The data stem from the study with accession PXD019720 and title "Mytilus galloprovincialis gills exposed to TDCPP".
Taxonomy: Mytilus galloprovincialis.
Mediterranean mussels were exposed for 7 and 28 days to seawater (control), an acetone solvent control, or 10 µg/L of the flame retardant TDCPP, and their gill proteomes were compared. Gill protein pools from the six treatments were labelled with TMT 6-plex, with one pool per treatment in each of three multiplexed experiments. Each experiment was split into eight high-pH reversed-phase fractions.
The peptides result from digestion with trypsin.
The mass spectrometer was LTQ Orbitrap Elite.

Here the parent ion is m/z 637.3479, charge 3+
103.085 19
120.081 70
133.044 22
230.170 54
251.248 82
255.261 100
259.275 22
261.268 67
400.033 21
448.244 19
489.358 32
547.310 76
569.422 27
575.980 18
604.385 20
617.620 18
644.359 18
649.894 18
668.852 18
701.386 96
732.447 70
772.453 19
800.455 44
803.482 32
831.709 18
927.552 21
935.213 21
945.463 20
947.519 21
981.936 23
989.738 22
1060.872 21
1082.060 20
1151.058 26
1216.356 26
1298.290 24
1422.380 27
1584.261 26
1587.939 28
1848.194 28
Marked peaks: {"y2": 489.36, "y3": 604.39, "y5": 732.45, "y6": 803.48, "b2": 448.24, "b3": 547.31, "b4": 644.36, "b5": 701.39, "b6": 800.46, "b7": 947.52, "a6": 772.45, "imm F": 120.08, "imm C(cam)": 133.04, "cleaved tag": 230.17}
Assignment: [TMT6plex]-SMVPGVFC[Carbamidomethyl]AGADLK[TMT6plex] (very high)
Mods: a TMT 6/10/11-plex tag on the N-terminus, carbamidomethylation on C8 and a TMT 6/10/11-plex tag on K14
Mass error: +0.6 ppm
Cleavages seen: 10 of 13
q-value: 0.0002